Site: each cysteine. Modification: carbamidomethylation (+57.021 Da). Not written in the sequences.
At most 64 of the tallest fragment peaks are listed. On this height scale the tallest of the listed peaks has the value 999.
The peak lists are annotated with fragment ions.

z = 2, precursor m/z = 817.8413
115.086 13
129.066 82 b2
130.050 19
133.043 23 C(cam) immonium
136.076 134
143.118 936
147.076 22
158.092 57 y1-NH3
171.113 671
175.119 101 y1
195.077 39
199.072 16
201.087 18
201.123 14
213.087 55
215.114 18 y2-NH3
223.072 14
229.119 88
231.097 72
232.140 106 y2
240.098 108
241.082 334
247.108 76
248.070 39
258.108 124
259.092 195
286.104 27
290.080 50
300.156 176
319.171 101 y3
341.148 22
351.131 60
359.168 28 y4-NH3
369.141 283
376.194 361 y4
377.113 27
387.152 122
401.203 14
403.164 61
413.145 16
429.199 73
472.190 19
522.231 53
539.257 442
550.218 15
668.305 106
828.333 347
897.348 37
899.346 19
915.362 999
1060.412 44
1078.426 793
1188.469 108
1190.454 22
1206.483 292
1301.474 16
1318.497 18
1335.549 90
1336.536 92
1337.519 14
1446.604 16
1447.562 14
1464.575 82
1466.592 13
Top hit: AGDGNCNMEGRPGSGR - 90%
Chemical formula: C60H99N25O25S2
Calculated monoisotopic mass: 1633.6685 Da
Precursor error: -0.3 ppm
Matched intensity: 10%
Backbone bonds with an ion: 5 of 15
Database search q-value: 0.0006
Source protein: Polyhomeotic-like 2 (Drosophila) (Phc2, B2KFW6)
Organism: Mus musculus
Precursor neutral mass: 1633.668 Da

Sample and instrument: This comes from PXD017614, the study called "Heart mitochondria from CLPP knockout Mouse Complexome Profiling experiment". Sample species: Mus musculus. The sample: material: heart mitochondria; extract: digitonin, BN-PAGE gel slices. Digestion of the proteins employed trypsin. Source instrument: Q Exactive. Fragments with a clear isotope pattern were recalculated as singly charged ions.